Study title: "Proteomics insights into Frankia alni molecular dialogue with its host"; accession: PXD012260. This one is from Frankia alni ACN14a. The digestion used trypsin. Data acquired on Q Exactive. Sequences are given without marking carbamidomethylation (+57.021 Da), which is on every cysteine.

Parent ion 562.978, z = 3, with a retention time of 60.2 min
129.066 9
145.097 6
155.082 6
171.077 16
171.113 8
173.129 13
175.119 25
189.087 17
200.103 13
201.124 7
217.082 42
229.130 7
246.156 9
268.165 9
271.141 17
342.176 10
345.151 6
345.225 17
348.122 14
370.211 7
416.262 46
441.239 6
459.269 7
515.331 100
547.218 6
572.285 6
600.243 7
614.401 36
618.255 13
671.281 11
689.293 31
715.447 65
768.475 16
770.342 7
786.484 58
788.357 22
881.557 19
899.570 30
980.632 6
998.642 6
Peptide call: TDMAGAAAVLATVVAVAR (confident, 99%)
Modified residues: none; Explained intensity: 89%; Cleavages seen: 14 of 17; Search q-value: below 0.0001; From protein: Probable cytosol aminopeptidase (pepA, Q0RFF5); Protein positions: 280-297; Order not shown by the fragments: T1-D2, A4-A6
Annotation:
129.066 9 internal AG
145.097 6 n/a
155.082 6 n/a
171.077 16 n/a
171.113 8 internal AV
173.129 13 internal TV-CO
175.119 25 y1
189.087 17 a2
200.103 13 internal AGA
201.124 7 internal TV
217.082 42 b2
229.130 7 y2-NH3
246.156 9 y2
268.165 9 n/a
271.141 17 internal AGAA
342.176 10 n/a
345.151 6 n/a
345.225 17 y3
348.122 14 b3
370.211 7 n/a
416.262 46 y4
441.239 6 n/a
459.269 7 n/a
515.331 100 y5
547.218 6 b6
572.285 6 n/a
600.243 7 b7-H2O
614.401 36 y6
618.255 13 b7
671.281 11 b8-H2O
689.293 31 b8
715.447 65 y7
768.475 16 y8-H2O
770.342 7 n/a
786.484 58 y8
788.357 22 b9
881.557 19 y9-H2O
899.570 30 y9
980.632 6 y10-H2O
998.642 6 y10